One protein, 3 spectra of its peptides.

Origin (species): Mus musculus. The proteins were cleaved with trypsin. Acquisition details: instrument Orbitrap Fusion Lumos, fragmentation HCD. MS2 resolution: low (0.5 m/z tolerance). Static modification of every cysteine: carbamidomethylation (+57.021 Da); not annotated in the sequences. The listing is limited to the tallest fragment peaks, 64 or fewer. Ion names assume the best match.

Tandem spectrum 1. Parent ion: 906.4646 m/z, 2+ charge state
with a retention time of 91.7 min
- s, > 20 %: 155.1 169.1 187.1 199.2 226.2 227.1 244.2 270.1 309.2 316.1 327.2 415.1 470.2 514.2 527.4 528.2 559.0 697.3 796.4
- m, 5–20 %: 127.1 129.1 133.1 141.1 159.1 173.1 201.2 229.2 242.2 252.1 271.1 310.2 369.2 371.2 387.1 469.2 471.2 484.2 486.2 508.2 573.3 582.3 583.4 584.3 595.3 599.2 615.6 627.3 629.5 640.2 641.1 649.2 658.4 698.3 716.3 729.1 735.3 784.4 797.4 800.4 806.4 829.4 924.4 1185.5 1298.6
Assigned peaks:
m/z 244.2: y2 +PK
m/z 470.2: y4 +PE
m/z 583.4: y5 +L
m/z 640.2: y6 +G
m/z 697.3: y7 +G
m/z 796.4: y8 +V
m/z 924.4: y9 +Q
m/z 1185.5: y11 +TC
m/z 1298.6: y12 +L
m/z 187.1: b2 +GE
m/z 316.1: b3 +E
m/z 415.1: b4 +V
m/z 514.2: b5 +V
m/z 627.3: b6 +L
m/z 129.1: y1-H2O
m/z 226.2: y2-H2O
m/z 159.1: a2
m/z 387.1: a4
m/z 486.2: a5
m/z 599.2: a6
m/z 471.2: y4+i
m/z 698.3: y7+i
m/z 797.4: y8+i
Assignment: GEEVVLTCQVGGLPEPK [very strong, 99%]

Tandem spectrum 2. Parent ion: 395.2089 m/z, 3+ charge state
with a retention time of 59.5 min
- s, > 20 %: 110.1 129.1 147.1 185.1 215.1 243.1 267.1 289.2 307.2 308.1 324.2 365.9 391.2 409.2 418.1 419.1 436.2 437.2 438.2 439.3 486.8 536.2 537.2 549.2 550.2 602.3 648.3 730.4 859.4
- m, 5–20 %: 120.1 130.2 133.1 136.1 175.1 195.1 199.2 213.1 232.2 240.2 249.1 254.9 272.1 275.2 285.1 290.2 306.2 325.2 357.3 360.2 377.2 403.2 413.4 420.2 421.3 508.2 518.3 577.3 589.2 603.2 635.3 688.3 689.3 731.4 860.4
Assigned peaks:
m/z 147.1: y1 +K
m/z 307.2: y2 +C
m/z 436.2: y3 +E
m/z 549.2: y4 +L
m/z 275.2: y4^2
m/z 648.3: y5 +V
m/z 267.1: b2 +EH
m/z 324.2: b3 +G
m/z 437.2: b4 +I
m/z 536.2: b5 +V
m/z 635.3: b6 +V
m/z 129.1: y1-H2O
m/z 249.1: b2-H2O
m/z 518.3: b5-H2O
m/z 730.4: b7-H2O or y6-NH3
m/z 110.1: immonium H
m/z 438.2: b4+i
m/z 537.2: b5+i
m/z 550.2: y4+i
Assignment: EHGIVVLECK [very strong, 99%]

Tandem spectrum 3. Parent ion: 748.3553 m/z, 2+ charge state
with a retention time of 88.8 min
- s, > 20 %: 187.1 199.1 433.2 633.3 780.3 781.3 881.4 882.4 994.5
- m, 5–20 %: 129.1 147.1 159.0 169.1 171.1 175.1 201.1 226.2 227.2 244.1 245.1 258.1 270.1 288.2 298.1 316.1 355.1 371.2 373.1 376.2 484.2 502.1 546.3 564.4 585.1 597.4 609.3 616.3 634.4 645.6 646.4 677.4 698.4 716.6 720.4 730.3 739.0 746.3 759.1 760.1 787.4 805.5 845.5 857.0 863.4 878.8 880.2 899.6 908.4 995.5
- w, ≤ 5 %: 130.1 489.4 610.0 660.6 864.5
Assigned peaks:
m/z 175.1: y1 +R
m/z 376.2: y3 +NS
m/z 433.2: y4 +G
m/z 546.3: y5 +L
m/z 633.3: y6 +S
m/z 780.3: y7 +F
m/z 881.4: y8 +T
m/z 994.5: y9 +I
m/z 316.1: b3 +EDA
m/z 373.1: b4 +G
m/z 502.1: b5 +E
m/z 244.1: y2-H2O
m/z 616.3: y6-NH3
m/z 227.2: b2-H2O
m/z 298.1: b3-H2O
m/z 355.1: b4-H2O
m/z 484.2: b5-H2O
m/z 288.2: a3
m/z 245.1: b2 or y2-NH3
m/z 634.4: y6+i
m/z 781.3: y7+i
m/z 882.4: y8+i
m/z 995.5: y9+i
Assignment: EDAGEITFSLGNSR [very strong, 99%]

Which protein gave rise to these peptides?
Obscurin-like protein 1 (Obsl1, D3YYU8).